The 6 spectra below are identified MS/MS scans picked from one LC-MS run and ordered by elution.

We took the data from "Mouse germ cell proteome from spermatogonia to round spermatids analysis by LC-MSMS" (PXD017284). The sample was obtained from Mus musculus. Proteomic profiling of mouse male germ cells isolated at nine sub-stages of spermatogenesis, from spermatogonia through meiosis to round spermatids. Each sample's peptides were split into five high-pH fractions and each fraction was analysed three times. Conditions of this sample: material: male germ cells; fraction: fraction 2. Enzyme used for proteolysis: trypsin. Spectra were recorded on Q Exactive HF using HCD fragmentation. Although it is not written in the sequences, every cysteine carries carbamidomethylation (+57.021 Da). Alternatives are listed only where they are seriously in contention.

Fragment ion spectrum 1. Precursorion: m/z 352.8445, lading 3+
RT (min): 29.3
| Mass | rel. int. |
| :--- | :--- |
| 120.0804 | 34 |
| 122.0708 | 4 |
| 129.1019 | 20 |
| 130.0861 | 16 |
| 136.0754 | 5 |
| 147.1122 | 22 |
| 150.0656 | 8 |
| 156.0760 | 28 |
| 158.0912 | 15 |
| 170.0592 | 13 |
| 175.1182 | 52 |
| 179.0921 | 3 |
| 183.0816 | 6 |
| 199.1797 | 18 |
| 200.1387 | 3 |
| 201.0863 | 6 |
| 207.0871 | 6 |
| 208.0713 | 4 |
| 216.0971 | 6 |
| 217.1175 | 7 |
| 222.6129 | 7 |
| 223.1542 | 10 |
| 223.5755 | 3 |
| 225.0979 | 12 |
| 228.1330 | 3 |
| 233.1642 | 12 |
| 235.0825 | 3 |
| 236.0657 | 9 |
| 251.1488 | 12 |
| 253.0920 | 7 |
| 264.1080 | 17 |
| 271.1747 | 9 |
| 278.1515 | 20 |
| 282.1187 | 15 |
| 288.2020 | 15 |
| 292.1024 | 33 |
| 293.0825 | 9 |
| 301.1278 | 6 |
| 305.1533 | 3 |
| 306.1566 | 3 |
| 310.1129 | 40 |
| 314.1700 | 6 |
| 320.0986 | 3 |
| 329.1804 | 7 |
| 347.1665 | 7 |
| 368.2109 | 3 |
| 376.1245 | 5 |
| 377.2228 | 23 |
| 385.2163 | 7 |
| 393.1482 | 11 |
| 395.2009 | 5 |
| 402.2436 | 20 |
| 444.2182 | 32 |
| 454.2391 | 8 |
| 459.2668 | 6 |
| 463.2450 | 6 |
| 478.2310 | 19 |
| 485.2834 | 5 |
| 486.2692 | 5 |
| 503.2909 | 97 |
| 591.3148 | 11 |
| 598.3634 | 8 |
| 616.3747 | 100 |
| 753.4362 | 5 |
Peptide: MGN[+0.9840]HLTNLR
Probability: 95%
Molecular formula: C43H73N15O14S; Matched intensity: 53%; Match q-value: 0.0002
Interpreted peaks: 158.0912: y1-NH3; 175.1182: y1; 200.1387: int(NL-CO); 216.0971: int(TN); 223.1542: int(HL-CO); 225.0979: int(N[+0.9840]H-CO); 228.1330: int(NL); 251.1488: int(HL); 253.0920: int(N[+0.9840]H); 271.1747: y2-NH3; 288.2020: y2; 310.1129: int(GN[+0.9840]H); 329.1804: int(LTN); 347.1665: parent-NH3^3; 368.2109: y6-H2O^2; 377.2228: y6^2; 385.2163: y3-NH3; 402.2436: y3; 454.2391: y8-H2O^2; 463.2450: y8^2; 485.2834: y4-H2O; 486.2692: y4-NH3; 503.2909: y4; 598.3634: y5-H2O; 616.3747: y5; 753.4362: y6

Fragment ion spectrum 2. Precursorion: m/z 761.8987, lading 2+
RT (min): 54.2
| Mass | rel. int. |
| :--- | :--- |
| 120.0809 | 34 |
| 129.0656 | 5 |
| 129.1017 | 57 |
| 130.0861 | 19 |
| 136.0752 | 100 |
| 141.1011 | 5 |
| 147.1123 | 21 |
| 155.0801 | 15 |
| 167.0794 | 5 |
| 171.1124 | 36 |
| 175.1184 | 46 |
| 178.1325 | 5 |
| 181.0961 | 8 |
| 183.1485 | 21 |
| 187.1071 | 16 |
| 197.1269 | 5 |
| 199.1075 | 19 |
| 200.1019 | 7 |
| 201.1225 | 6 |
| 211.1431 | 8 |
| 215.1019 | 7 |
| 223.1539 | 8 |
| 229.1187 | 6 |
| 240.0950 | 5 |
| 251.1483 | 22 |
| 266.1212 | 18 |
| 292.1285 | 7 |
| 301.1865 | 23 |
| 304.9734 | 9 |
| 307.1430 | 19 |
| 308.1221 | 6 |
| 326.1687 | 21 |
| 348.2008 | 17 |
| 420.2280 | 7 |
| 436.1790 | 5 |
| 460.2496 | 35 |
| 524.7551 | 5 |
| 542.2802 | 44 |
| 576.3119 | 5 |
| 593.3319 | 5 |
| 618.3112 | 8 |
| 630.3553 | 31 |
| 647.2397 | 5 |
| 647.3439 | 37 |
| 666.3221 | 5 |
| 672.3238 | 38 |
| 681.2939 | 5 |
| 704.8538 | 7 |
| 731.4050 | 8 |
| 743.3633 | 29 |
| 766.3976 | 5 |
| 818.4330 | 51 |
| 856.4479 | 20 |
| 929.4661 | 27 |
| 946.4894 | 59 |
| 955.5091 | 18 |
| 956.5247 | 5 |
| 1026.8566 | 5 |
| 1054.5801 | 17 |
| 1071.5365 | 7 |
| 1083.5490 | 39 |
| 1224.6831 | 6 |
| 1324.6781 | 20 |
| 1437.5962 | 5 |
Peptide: LDPLHQSLNLSER selected as M+1
Probability: 99%
Molecular formula: C65H108N20O22; Matched intensity: 33%; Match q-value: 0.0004
Interpreted peaks: 175.1184: y1; 201.1225: a2; 229.1187: b2; 326.1687: b3; 348.2008: int(PLH); 542.2802: y9^2; 576.3119: b5; 618.3112: y5; 647.3439: y11^2; 704.8538: y12^2; 731.4050: y6; 818.4330: y7; 929.4661: y8-NH3; 946.4894: y8; 1083.5490: y9

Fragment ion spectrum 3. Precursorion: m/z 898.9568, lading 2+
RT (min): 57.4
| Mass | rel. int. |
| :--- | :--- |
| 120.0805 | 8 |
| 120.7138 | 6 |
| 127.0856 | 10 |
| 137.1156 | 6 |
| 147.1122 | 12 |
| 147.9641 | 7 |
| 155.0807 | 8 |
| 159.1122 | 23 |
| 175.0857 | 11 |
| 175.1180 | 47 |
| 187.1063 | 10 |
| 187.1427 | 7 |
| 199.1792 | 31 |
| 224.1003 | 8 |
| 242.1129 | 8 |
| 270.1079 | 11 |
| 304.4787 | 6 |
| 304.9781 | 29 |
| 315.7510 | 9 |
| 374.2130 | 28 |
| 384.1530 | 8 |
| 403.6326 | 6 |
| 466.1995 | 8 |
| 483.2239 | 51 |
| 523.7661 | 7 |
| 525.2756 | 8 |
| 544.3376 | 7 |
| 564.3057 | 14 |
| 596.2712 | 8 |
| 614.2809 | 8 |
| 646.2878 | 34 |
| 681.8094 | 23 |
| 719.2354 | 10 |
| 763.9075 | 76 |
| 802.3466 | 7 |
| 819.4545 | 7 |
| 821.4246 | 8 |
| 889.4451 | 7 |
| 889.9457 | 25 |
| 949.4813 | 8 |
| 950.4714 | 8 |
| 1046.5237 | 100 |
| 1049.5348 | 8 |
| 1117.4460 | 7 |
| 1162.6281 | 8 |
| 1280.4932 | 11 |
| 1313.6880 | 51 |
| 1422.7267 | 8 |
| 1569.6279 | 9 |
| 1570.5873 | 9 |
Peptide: GPDGRPLQEVIMEQAR selected as M+1
Probability: 99%
Molecular formula: C75H126N24O25S; Matched intensity: 45%; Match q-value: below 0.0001
Interpreted peaks: 127.0856: a2; 155.0807: b2; 175.1180: y1; 242.1129: a3; 270.1079: b3; 374.2130: y3; 466.1995: b5-NH3; 483.2239: b5; 525.2756: b10^2; 763.9075: y13^2; 821.4246: b8; 889.4451: parent-H2O^2; 889.9457: parent-NH3^2; 950.4714: b9; 1049.5348: b10; 1162.6281: b11; 1313.6880: y11; 1422.7267: b13

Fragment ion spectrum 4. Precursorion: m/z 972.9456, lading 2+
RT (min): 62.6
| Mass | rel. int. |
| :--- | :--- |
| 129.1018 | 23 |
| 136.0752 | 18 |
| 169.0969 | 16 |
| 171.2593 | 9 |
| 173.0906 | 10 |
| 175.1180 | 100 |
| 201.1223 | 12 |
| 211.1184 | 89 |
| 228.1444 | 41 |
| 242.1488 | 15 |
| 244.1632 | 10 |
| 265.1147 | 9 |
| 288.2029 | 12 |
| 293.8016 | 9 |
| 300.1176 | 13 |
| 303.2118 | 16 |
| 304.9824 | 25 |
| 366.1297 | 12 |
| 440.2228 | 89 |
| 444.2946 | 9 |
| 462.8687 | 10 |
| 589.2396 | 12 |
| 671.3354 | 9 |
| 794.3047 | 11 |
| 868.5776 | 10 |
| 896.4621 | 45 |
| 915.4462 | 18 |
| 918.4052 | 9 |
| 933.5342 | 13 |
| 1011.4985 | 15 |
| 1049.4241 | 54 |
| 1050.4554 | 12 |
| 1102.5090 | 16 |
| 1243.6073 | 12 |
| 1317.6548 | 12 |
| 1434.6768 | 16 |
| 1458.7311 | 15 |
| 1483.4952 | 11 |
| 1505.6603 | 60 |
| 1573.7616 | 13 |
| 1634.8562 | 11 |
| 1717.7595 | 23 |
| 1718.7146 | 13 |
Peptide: ARPDSMFEDQMVYTVR
Probability: 90%
Molecular formula: C83H129N23O27S2; Matched intensity: 61%; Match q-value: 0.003
Interpreted peaks: 136.0752: imm. Y; 175.1180: y1; 201.1223: int(TV); 211.1184: b2-NH3; 228.1444: b2; 265.1147: int(YT); 300.1176: int(PDS); 440.2228: b4; 589.2396: b10^2; 896.4621: y7; 1011.4985: y8; 1049.4241: b9; 1505.6603: y12; 1717.7595: y14

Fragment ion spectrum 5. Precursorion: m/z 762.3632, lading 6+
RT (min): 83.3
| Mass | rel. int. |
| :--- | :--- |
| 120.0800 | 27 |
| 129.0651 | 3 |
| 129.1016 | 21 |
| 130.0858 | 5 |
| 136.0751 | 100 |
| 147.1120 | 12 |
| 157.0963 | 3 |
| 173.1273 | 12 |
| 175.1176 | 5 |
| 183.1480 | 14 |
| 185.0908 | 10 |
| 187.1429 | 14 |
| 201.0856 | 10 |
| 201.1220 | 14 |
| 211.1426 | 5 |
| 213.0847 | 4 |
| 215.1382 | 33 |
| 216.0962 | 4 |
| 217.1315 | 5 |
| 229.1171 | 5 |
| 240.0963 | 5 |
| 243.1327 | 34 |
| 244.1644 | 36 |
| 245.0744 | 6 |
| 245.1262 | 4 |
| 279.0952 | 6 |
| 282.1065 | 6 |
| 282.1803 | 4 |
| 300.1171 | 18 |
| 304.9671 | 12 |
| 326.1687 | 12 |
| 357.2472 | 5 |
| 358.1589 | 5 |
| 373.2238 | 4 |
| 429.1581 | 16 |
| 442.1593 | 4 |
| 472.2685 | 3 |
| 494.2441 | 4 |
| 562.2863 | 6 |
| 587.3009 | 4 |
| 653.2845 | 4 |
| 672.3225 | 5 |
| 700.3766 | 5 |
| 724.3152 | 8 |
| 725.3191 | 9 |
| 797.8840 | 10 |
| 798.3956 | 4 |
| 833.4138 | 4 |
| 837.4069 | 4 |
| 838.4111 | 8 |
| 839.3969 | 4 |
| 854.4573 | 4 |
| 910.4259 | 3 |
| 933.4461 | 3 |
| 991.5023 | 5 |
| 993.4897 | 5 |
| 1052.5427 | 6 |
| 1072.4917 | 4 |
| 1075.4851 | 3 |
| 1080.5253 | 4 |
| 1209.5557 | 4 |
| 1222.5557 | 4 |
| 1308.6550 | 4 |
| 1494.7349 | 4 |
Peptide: IEVEQALAHPYLEQYYDPSDEPIAEAPFKFDMELDDLPK selected as M+3
Probability: 90%
Molecular formula: C209H305N45O68S; Matched intensity: 77%; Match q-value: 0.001
Interpreted peaks: 120.0800: imm. F; 129.1016: y1-H2O; 130.0858: y1-NH3; 136.0751: imm. Y; 147.1120: y1; 157.0963: int(PS-CO); 183.1480: int(PI-CO); 185.0908: int(PS); 201.0856: int(AE); 201.1220: int(EV-CO); 211.1426: int(PI); 213.0847: int(DP); 215.1382: a2; 217.1315: int(PF-CO); 229.1171: int(EV); 243.1327: b2; 244.1644: y2; 245.0744: int(DE); 245.1262: int(PF); 279.0952: int(YD); 282.1065: int(DPS-H2O); 282.1803: int(PIA); 300.1171: int(DPS); 326.1687: int(DLP); 357.2472: y3; 358.1589: int(EVE); 373.2238: int(PFK); 429.1581: int(PSDE); 442.1593: int(YYD); 472.2685: y4; 587.3009: y5; 700.3766: y6; 797.8840: y13^2; 833.4138: y14^2; 854.4573: b8; 933.4461: y16^2; 991.5023: b9; 1075.4851: y9; 1080.5253: b18^2; 1222.5557: y10

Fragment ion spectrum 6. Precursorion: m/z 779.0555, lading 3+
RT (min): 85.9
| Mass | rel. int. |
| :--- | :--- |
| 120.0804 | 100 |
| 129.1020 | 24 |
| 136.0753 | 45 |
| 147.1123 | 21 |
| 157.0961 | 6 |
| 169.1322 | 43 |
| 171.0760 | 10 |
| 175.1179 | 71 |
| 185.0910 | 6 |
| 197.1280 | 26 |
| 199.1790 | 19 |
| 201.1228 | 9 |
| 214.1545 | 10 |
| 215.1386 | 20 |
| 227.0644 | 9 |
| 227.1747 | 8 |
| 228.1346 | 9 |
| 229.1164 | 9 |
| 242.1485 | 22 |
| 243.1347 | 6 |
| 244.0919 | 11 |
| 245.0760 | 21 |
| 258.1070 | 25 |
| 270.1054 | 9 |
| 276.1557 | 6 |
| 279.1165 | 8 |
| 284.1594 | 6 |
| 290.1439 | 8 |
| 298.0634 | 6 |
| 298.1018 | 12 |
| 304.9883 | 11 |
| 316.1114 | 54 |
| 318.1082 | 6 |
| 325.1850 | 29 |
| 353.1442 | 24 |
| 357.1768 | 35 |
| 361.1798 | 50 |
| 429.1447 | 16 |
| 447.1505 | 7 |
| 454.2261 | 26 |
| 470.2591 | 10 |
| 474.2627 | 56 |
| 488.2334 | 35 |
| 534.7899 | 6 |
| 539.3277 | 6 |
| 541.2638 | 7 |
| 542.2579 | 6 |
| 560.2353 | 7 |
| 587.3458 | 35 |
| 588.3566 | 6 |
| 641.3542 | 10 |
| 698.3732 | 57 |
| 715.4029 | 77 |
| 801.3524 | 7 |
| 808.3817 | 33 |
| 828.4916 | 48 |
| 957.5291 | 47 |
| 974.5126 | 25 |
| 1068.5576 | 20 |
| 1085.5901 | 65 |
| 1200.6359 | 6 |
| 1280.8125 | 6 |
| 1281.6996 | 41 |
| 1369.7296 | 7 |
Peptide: EDAMLTSAFSPVQEIQLLADR selected as M+1
Probability: 99%
Molecular formula: C101H164N26O35S; Matched intensity: 76%; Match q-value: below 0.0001
Interpreted peaks: 120.0804: imm. F; 157.0961: int(SP-CO); 169.1322: int(PV-CO); 175.1179: y1; 185.0910: int(SP); 197.1280: int(PV); 199.1790: int(LL-CO); 214.1545: int(IQ-CO); 215.1386: int(LT); 227.0644: b2-H2O; 227.1747: int(LL); 228.1346: int(VQ); 242.1485: int(IQ); 245.0760: b2; 258.1070: int(QE); 284.1594: int(SPV); 290.1439: y2; 298.1018: b3-H2O; 316.1114: b3; 318.1082: int(DAM); 325.1850: int(PVQ); 357.1768: int(VQE); 361.1798: y3; 429.1447: b4-H2O; 447.1505: b4; 454.2261: int(PVQE); 470.2591: y8-H2O^2; 474.2627: y4; 534.7899: y9-NH3^2; 560.2353: b5; 587.3458: y5; 641.3542: y11^2; 698.3732: y6-NH3; 715.4029: y6; 828.4916: y7; 957.5291: y8; 1068.5576: y9-NH3; 1085.5901: y9; 1281.6996: y11